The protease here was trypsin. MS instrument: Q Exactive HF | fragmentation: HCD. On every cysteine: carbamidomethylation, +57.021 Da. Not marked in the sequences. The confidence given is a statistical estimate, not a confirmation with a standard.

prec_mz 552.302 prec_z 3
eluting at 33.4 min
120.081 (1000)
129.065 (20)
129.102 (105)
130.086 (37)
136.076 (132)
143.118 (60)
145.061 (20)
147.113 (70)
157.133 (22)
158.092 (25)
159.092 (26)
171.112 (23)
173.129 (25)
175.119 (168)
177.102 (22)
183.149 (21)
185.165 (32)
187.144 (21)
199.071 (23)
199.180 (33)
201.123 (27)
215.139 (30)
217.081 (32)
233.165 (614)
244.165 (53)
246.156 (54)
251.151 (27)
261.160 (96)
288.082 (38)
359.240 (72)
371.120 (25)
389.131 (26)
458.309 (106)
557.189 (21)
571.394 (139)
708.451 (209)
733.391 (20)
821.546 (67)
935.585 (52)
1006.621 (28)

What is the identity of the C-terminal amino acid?
That is arginine (R).

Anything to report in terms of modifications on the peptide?
No modifications to list.

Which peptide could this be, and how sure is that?
FITNGDADIHLVLAR [99%]

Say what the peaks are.
imm F (120.08) | a2 (233.17) | y6 (708.45) | y1 (175.12) | y5 (571.39) | y4 (458.31) | b2 (261.16) | y3 (359.24) | y2 (246.16) | int(IT) (215.14) | int(IH) (251.15) | y1-NH3 (158.09) | int(IT-CO) (187.14)